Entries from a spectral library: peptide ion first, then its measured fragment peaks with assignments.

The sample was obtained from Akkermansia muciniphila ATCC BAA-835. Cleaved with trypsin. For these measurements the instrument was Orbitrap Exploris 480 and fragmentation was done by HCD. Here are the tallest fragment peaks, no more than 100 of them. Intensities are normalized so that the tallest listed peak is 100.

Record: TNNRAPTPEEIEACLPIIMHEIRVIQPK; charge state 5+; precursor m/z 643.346
102.06 | 4 imm. E
129.10 | 4 y1-H2O
171.11 | 3 internal-PT-CO
179.28 | 3
183.15 | 11 internal-LP-CO
185.13 | 3
189.11 | 4
199.11 | 6 internal-PT
211.14 | 10 internal-LP
215.14 | 6 internal-EI-CO
216.10 | 4 b2
227.10 | 10 internal-PE
243.14 | 5 internal-EI
244.17 | 13 y2
271.36 | 3
284.20 | 5
304.10 | 4 internal-EAC
324.23 | 4 internal-LPI
327.67 | 4 b6(2+)
355.20 | 3 y3-NH3
355.68 | 3
356.14 | 14 internal-PEE
360.67 | 4
378.19 | 5 b7(2+)
427.29 | 5 y7(2+)
469.23 | 5
482.23 | 3 b9-H2O(2+)
486.24 | 3 b4
491.24 | 8 b9(2+)
525.31 | 47 y13(3+)
540.28 | 3
546.76 | 4 b10-H2O(2+)
550.27 | 3
555.76 | 14 b10(2+)
557.28 | 13 b5
558.28 | 3
560.33 | 8 y9(2+)
560.83 | 8 y9(2+) 13C
561.32 | 3
563.00 | 5 y14(3+)
604.30 | 3
612.31 | 4 b11(2+)
615.33 | 3
615.58 | 6
625.31 | 3
625.86 | 18 y10(2+)
634.83 | 4
637.69 | 3
638.01 | 3
640.14 | 4
654.33 | 4 b6
658.03 | 6
665.88 | 8
667.82 | 4 b12-H2O(2+)
668.32 | 4 b12-NH3(2+)
669.32 | 5
676.83 | 12 b12(2+)
682.40 | 34 y11(2+)
693.88 | 3
695.93 | 3
703.34 | 7 b13-H2O(2+)
707.94 | 3
711.36 | 6
712.35 | 9 b13(2+)
727.39 | 6 a7
737.37 | 9 b7-H2O
738.93 | 14 y12(2+)
750.39 | 4
755.37 | 41 b7
763.86 | 6 b14(2+)
766.90 | 12
772.32 | 9
787.47 | 100 y13(2+)
792.42 | 4
802.43 | 8
814.11 | 3
820.12 | 8 y21(3+)
820.44 | 9
823.45 | 11
823.94 | 5
844.02 | 5 y14(2+)
844.50 | 4
853.57 | 4 y7
858.47 | 4
858.97 | 16
873.46 | 4
879.98 | 8
885.40 | 4
895.51 | 8 y15(2+)
896.03 | 12
931.02 | 14 y16(2+)
931.54 | 12
995.56 | 12 y17(2+)
996.05 | 14
1052.10 | 6 y18(2+)
1052.58 | 3
1110.52 | 7 b10
1116.61 | 4 y19(2+)
1119.67 | 4 y9
1330.80 | 4
Est. probability: 0.99

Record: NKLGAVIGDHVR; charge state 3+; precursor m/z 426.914
110.07 | 12 imm. H
129.10 | 37
136.08 | 3
143.12 | 4 internal-LG-CO
147.11 | 8
157.13 | 5
171.11 | 9 internal-LG
173.13 | 5
175.12 | 12 y1
183.11 | 4
184.11 | 9
185.13 | 4
185.17 | 3
187.14 | 6
198.12 | 5 b4-H2O(2+)
201.12 | 12
206.13 | 8 y3(2+)
209.09 | 23
215.14 | 3
223.16 | 3
226.12 | 14 b2-NH3
228.13 | 12 internal-GAV
242.15 | 16 internal-LGA
243.15 | 10 b2
249.10 | 6
251.15 | 4
252.17 | 5
263.64 | 3 y4(2+)
267.11 | 6
268.17 | 3
274.19 | 8 y2
292.15 | 11 y5(2+)
311.20 | 5
312.69 | 16
313.23 | 8
321.19 | 4
338.22 | 4 b3-H2O
339.20 | 4 b3-NH3
341.22 | 10 internal-LGAV
348.69 | 22 y6(2+)
356.23 | 7 b3
359.24 | 3
361.20 | 6
362.18 | 3
362.24 | 3
366.18 | 5
371.71 | 8
374.24 | 4
380.23 | 4
383.23 | 3
388.90 | 5 y11(3+)
392.23 | 11
398.23 | 10 y7(2+)
399.24 | 3
409.56 | 3
411.25 | 30 y3
415.24 | 4
417.75 | 4
421.24 | 7 precursor-NH3(3+)
433.75 | 4 y8(2+)
441.76 | 4
462.26 | 15 y9(2+)
464.25 | 3
467.26 | 4 b5-NH3
469.31 | 4
472.33 | 9
479.30 | 11
480.30 | 3
484.29 | 21 b5
487.33 | 8
498.30 | 4
515.82 | 4
518.80 | 10 y10(2+)
526.27 | 14 y4
548.82 | 5
555.36 | 4
561.30 | 5
565.28 | 4 y5-H2O
566.33 | 5 b6-NH3
575.34 | 3
582.85 | 5 y11(2+)
583.28 | 100
585.41 | 8
586.41 | 8
587.83 | 4
588.35 | 4
607.32 | 4
624.38 | 10
640.38 | 4
645.37 | 4
678.37 | 3 y6-H2O
679.36 | 3
696.38 | 59 y6
706.38 | 3
769.42 | 7
795.45 | 10 y7
866.48 | 4 y8
882.51 | 11
923.51 | 11 y9
995.59 | 3
Est. probability: 0.99